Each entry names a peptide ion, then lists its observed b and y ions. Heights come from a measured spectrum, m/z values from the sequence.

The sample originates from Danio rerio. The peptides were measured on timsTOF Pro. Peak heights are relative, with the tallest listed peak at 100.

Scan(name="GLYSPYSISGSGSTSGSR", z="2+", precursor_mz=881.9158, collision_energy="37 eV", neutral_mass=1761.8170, mz=np.array([319.172, 334.176, 406.204, 421.208, 507.252, 518.261, 594.284, 651.306, 681.324, 738.338, 768.356, 795.359, 881.440, 882.391, 968.472, 995.475, 1025.494, 1082.507, 1245.571, 1342.623, 1429.655]), int=np.array([39, 79, 24, 100, 31, 10, 37, 71, 30, 38, 32, 26, 23, 94, 11, 28, 10, 61, 24, 25, 10]), label=["y3", "b3", "y4", "b4", "y5", "b5", "y6", "y7", "b6", "y8", "b7", "y9", "b8", "y10", "b9", "y11", "b10", "y12", "y13", "y14", "y15"])

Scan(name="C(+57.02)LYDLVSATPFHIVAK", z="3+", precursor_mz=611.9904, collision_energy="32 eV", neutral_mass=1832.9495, mz=np.array([317.218, 406.245, 430.302, 437.185, 456.769, 492.287, 535.803, 552.212, 567.361, 641.880, 665.296, 699.393, 714.430, 764.365, 780.925, 811.482, 851.397, 912.530, 983.567, 1070.599]), int=np.array([46, 100, 24, 39, 80, 76, 30, 12, 64, 52, 23, 13, 11, 25, 63, 27, 12, 33, 11, 26]), label=["y3", "y7²⁺", "y4", "b3", "y8²⁺", "y9²⁺", "y10²⁺", "b4", "y5", "y12²⁺", "b5", "y13²⁺", "y6", "b6", "y14²⁺", "y7", "b7", "y8", "y9", "y10"])

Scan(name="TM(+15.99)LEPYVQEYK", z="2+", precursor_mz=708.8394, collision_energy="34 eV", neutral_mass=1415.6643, mz=np.array([249.090, 310.176, 362.174, 439.219, 491.217, 567.277, 588.270, 666.346, 829.409, 850.401, 926.462, 978.460, 1055.504, 1107.503, 1168.589]), int=np.array([49, 47, 72, 37, 83, 53, 39, 53, 14, 21, 100, 13, 28, 15, 32]), label=["b2", "y2", "b3", "y3", "b4", "y4", "b5", "y5", "y6", "b7", "y7", "b8", "y8", "b9", "y9"])

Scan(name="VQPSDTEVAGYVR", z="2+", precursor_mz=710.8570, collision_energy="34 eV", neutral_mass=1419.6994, mz=np.array([228.134, 437.251, 494.272, 565.309, 664.378, 793.420, 894.468, 927.442, 1009.495, 1096.527, 1193.580]), int=np.array([70, 13, 52, 100, 26, 22, 22, 12, 12, 92, 22]), label=["b2", "y3", "y4", "y5", "y6", "y7", "y8", "b9", "y9", "y10", "y11"])

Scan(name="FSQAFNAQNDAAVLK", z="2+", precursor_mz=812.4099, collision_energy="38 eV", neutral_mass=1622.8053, mz=np.array([260.197, 359.265, 363.166, 430.302, 434.203, 501.340, 581.272, 616.366, 695.315, 730.409, 766.352, 858.468, 894.410, 929.505, 1043.548, 1190.616, 1261.654]), int=np.array([86, 79, 70, 62, 100, 94, 70, 15, 17, 52, 71, 15, 20, 58, 27, 33, 15]), label=["y2", "y3", "b3", "y4", "b4", "y5", "b5", "y6", "b6", "y7", "b7", "y8", "b8", "y9", "y10", "y11", "y12"])

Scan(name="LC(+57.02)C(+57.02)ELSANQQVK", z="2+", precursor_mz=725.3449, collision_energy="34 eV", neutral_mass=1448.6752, mz=np.array([246.181, 274.122, 374.240, 434.153, 502.298, 563.195, 616.341, 676.279, 687.378, 763.311, 774.410, 834.348, 887.495, 948.391, 1016.537, 1176.568]), int=np.array([48, 86, 16, 50, 98, 39, 79, 34, 100, 48, 91, 46, 41, 16, 18, 39]), label=["y2", "b2", "y3", "b3", "y4", "b4", "y5", "b5", "y6", "b6", "y7", "b7", "y8", "b8", "y9", "y10"])